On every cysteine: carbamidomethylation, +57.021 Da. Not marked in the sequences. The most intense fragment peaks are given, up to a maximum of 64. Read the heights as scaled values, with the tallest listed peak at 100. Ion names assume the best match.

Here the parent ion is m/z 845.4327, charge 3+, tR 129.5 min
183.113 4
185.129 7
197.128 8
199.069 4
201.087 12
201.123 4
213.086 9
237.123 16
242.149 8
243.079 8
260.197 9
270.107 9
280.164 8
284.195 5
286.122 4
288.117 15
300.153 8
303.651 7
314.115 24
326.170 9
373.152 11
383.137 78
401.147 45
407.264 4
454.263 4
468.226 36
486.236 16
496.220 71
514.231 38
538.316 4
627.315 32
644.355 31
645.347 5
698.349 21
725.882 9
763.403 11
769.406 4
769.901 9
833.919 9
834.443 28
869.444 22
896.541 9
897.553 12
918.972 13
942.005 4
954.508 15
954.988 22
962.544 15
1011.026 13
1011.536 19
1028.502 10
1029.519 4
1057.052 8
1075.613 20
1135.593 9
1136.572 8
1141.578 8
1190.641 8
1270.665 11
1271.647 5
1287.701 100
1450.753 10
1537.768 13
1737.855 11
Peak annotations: {"int SI-18": 183.113, "int LA": 185.129, "int AE": 201.087, "int SI": 201.123, "int PD": 213.086, "int AVA": 242.149, "b2": 243.079, "y2": 260.197, "int AES-18": 270.107, "int LAV": 284.195, "a3": 286.122, "int AES": 288.117, "int VAE": 300.153, "b3": 314.115, "int PDL": 326.170, "a4": 373.152, "b4-18": 383.137, "b4": 401.147, "y3": 407.264, "int PDLK": 454.263, "a5": 486.236, "b5-18": 496.220, "b5": 514.231, "y9(2+)": 538.316, "b6": 627.315, "y11(2+)": 644.355, "b7": 698.349, "y12(2+)": 725.882, "y6": 763.403, "y13(2+)": 769.406, "y14(2+)": 833.919, "y7": 834.443, "y15(2+)": 869.444, "y16(2+)": 918.972, "y17(2+)": 954.508, "y8": 962.544, "y18(2+)": 1011.026, "y18(2+)+i": 1011.536, "y9": 1075.613, "y10": 1190.641, "y11-17": 1270.665, "y11": 1287.701, "y12": 1450.753, "y15": 1737.855}
Suggested sequence: (pyro)-QMASILAVAESYPDLKANQNFLK (confidence 99%)
Modifications: cyclisation to pyroglutamate on the N-terminus | Formula: C114H180N28O35S | Error: -4.9 ppm | From protein: LemA family protein (lemA, Q93D94) | Position in protein: 96-118 | Neutral mass: 2533.276 Da

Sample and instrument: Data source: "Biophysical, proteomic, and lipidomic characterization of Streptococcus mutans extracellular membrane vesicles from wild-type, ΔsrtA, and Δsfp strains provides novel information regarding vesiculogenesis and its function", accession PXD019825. The specimen is from Streptococcus mutans serotype C. The sample: material: cytoplasmic membrane; medium: Terleckyj defined medium; genotype: srtA deletion. Proteins were cut into peptides with trypsin. Analysis was carried out on Q Exactive HF.